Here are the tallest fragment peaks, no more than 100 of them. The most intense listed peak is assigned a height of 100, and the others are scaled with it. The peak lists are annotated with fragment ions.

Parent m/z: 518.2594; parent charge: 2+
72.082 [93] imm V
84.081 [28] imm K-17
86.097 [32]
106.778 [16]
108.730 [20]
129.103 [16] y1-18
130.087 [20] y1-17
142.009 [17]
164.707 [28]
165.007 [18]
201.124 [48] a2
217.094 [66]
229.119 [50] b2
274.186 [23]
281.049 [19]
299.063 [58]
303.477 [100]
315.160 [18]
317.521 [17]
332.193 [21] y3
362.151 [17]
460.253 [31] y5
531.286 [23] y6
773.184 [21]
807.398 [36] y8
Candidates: {"VEEFAGANAK": "90%"}
Formula: C45H70N12O16
Calculated monoisotopic mass: 1034.5033 Da
Precursor mass error: +0.9 ppm
Intensity explained: 44%
Backbone bonds with an ion: 4 of 9
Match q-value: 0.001
Protein's organism: Drosophila melanogaster

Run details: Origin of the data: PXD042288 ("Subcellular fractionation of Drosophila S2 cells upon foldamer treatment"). The biological source of the sample is Drosophila melanogaster. The sample: material: cultured cells; medium: Schneider's Drosophila medium; time: 48 h. Digestion was done with trypsin. For these measurements the instrument was Q Exactive HF and fragmentation was done by HCD.